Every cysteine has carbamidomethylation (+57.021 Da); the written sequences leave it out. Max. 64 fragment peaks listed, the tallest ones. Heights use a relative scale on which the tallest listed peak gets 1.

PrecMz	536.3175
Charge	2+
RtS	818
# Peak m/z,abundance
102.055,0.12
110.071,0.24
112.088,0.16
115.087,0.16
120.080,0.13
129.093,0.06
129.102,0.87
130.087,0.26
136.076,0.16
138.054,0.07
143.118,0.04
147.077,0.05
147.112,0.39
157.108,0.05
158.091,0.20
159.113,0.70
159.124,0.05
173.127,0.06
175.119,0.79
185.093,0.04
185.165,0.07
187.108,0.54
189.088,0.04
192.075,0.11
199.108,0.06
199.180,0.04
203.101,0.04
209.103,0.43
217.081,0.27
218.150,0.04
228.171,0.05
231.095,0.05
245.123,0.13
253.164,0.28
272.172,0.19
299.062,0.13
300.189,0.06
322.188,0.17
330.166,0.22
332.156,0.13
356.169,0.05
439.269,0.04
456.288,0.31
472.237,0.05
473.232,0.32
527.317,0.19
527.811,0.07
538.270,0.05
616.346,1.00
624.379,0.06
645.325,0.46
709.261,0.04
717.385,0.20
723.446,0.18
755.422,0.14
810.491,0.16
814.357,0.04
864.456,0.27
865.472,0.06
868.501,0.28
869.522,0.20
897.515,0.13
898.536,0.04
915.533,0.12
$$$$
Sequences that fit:
1) SVLRPAVSSR, probability 99%
Calculated monoisotopic mass: 1070.6196 Da; Intensity explained: 46%; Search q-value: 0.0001; Measured neutral mass: 1070.620 Da
Fragment annotation: 175.12 = y(1); 616.35 = y(6); 187.11 = b(2); 300.19 = b(3); 456.29 = b(4); 624.38 = b(6); 723.45 = b(7); 810.49 = b(8); 897.52 = b(9); 157.11 = y(1)-H2O; 158.09 = y(1)-NH3; 245.12 = y(2)-NH3; 332.16 = y(3)-NH3; 755.42 = y(7)-NH3; 868.50 = y(8)-NH3; 439.27 = b(4)-NH3; 159.11 = a(2); 869.52 = a(9); 527.32 = prec-H2O^2; 527.81 = prec-NH3^2; 112.09 = imm(R-NH3)

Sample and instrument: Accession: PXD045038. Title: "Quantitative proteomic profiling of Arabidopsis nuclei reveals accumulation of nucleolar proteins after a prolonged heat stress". Taxon: Arabidopsis thaliana. Recorded for this sample: strain: Col-0; material: seedling nuclei; time: 15-day-old seedlings; medium: MS medium with 1% sucrose; extract: nuclear protein extract. The digesting enzyme was trypsin. Mass spectrometer used: Q Exactive Plus.